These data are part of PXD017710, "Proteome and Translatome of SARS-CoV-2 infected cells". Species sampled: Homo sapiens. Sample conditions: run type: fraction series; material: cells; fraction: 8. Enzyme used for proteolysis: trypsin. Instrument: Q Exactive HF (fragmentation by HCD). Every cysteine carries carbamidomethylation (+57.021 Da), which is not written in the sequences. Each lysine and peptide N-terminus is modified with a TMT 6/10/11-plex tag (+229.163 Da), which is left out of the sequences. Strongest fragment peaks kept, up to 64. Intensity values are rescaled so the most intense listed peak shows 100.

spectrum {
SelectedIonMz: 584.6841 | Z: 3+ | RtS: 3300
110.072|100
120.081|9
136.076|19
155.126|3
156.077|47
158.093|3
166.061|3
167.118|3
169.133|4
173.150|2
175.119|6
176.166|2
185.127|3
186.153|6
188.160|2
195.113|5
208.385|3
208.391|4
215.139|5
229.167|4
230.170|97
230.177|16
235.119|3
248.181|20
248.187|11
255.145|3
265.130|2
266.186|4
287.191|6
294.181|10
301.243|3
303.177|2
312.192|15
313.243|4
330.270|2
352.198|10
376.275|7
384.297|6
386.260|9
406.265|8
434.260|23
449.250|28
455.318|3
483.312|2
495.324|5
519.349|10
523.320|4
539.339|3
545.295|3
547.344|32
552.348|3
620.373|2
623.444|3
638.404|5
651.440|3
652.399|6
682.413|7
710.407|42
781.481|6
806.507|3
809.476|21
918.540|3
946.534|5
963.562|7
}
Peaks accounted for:
- 110.072: imm(H)
- 120.081: imm(F)
- 136.076: imm(Y)
- 156.077: y1
- 167.118: int(PP-CO)
- 195.113: int(PP)
- 230.170: intact tag
- 255.145: y2
- 287.191: b1
- 294.181: int(PPV)
- 352.198: y3
- 406.265: a2
- 434.260: b2
- 449.250: y4
- 455.318: int(KP)
- 495.324: int(HK)
- 519.349: a3
- 547.344: b3
- 651.440: int(KPPV)
- 652.399: b7²⁺
- 682.413: a4
- 710.407: b4
- 781.481: a5
- 806.507: y5
- 809.476: b5
- 918.540: a6
- 946.534: b6
Best match: GFIYVHKPPVH
ID confidence: firm
PTMs: only the fixed ones
Elemental formula: C80[13C]8H132N18[15N]2O17
Precursor error: +0.9 ppm
Share of listed intensity explained: 73%
Bonds covered: 10 of 10
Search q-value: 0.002
Protein's organism: Homo sapiens
Specificity: one end was not made by the enzyme
Stretches of unproven order: none